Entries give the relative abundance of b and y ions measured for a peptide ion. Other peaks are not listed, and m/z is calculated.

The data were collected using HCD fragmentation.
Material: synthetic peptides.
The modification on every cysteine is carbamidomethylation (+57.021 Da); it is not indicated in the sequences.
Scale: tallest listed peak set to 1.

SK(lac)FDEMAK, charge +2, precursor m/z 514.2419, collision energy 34
147.1128:0.219 "y1"
218.1499:0.287 "y2"
288.1554:0.311 "b2"
349.1904:0.174 "y3"
435.2238:0.049 "b3"
470.7259:0.076 "y7 2+"
478.2330:0.204 "y4"
550.2507:0.017 "b4"
593.2599:0.271 "y5"
679.2933:0.022 "b5"
740.3284:1.000 "y6"
940.4445:0.047 "y7"

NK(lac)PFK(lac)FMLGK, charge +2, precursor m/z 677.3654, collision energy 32
147.1128:0.082 "y1"
204.1343:0.284 "y2"
315.1663:0.966 "b2"
317.2183:0.146 "y3"
380.2054:0.007 "b5 2+"
412.2191:0.039 "b3"
448.2588:0.134 "y4"
453.7396:0.001 "b6 2+"
471.7595:0.009 "y7 2+"
520.2859:0.302 "y8 2+"
559.2875:0.013 "b4"
595.3272:0.209 "y5"
604.3126:0.007 "b9 2+"
620.3439:0.061 "y9 2+"
759.4036:0.017 "b5"
795.4433:0.146 "y6"
906.4720:0.022 "b6"
942.5117:0.120 "y7"
1037.5125:0.012 "b7"
1039.5645:1.000 "y8"
1150.5966:0.002 "b8"
1239.6805:0.002 "y9"

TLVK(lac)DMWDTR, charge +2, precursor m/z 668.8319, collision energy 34
175.1190:0.516 "y1"
215.1390:0.751 "b2"
276.1666:0.783 "y2"
314.2074:0.070 "b3"
391.1936:0.104 "y3"
412.1738:0.025 "y6 2+"
561.7661:0.031 "y8 2+"
577.2729:0.153 "y4"
708.3134:0.446 "y5"
823.3403:0.812 "y6"
1023.4564:1.000 "y7"
1122.5248:0.861 "y8"

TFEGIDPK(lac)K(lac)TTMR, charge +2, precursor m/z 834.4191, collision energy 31
175.1190:0.109 "y1"
249.1234:0.487 "b2"
306.1594:0.030 "y2"
378.1660:0.139 "b3"
407.2071:0.068 "y3"
435.1874:0.176 "b4"
454.7471:0.009 "y6 2+"
503.2735:0.283 "y7 2+"
508.2548:0.168 "y4"
548.2715:0.042 "b5"
560.7870:0.089 "y8 2+"
580.7953:0.005 "b9 2+"
645.8397:0.006 "y10 2+"
663.2985:0.019 "b6"
708.3709:0.086 "y5"
710.3610:0.026 "y11 2+"
908.4870:0.051 "y6"
960.4673:0.005 "b8"
1005.5397:1.000 "y7"
1120.5667:0.543 "y8"
1160.5834:0.004 "b9"
1233.6508:0.063 "y9"
1290.6722:0.231 "y10"
1362.6787:0.001 "b11"
1419.7148:0.117 "y11"

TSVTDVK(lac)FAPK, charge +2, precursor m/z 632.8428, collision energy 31
147.1128:0.277 "y1"
189.0870:0.680 "b2"
244.1656:0.593 "y2"
288.1554:0.142 "b3"
315.2027:0.348 "y3"
389.2031:0.156 "b4"
462.2711:0.290 "y4"
489.2687:0.049 "y8 2+"
504.2300:0.099 "b5"
538.8030:0.038 "y9 2+"
603.2985:0.034 "b6"
662.3872:0.286 "y5"
761.4556:0.258 "y6"
876.4825:0.510 "y7"
977.5302:1.000 "y8"
1021.5201:0.003 "b9"
1076.5986:0.283 "y9"
1118.5729:0.003 "b10"
1163.6306:0.042 "y10"

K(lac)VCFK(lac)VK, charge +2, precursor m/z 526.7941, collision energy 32
147.1128:1.000 "y1"
246.1812:0.268 "y2"
297.1865:0.010 "y4 2+"
300.1918:0.641 "b2"
377.2018:0.028 "y5 2+"
446.2973:0.387 "y3"
460.2224:0.005 "b3"
593.3657:0.657 "y4"
607.2908:0.007 "b4"
753.3964:0.085 "y5"

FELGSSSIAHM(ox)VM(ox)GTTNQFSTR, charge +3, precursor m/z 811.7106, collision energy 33
175.1190:0.188 "y1"
276.1666:0.031 "y2"
277.1183:1.000 "b2"
363.1987:0.070 "y3"
390.2024:0.076 "b3"
510.2671:0.103 "y4"
638.3256:0.054 "y5"
740.3340:0.039 "b14 2+"
752.3686:0.075 "y6"
771.3454:0.111 "y13 2+"
806.8640:0.065 "y14 2+"
853.4163:0.132 "y7"
863.4060:0.044 "y15 2+"
950.4380:0.069 "y17 2+"
954.4639:0.044 "y8"
962.4324:0.115 "b18 2+"
1011.4854:0.240 "y9"
1022.4648:0.214 "y19 2+"
1029.5000:0.041 "b10"
1079.0068:0.119 "y20 2+"
1158.5208:0.111 "y10"
1257.5892:0.115 "y11"
1275.6038:0.042 "b12"
1404.6246:0.071 "y12"
1479.6606:0.041 "b14"

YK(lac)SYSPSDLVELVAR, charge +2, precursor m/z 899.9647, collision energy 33
175.1190:0.550 "y1"
246.1561:0.074 "y2"
345.2245:0.080 "y3"
364.1867:0.465 "b2"
451.2187:0.378 "b3"
458.3085:0.129 "y4"
549.8113:0.037 "y10 2+"
557.2586:0.037 "b9 2+"
587.3511:0.057 "y5"
686.4196:0.057 "y6"
799.5036:0.282 "y7"
1001.5626:0.052 "y9"
1098.6154:0.878 "y10"
1185.6473:0.523 "y11"
1348.7107:0.280 "y12"
1435.7427:1.000 "y13"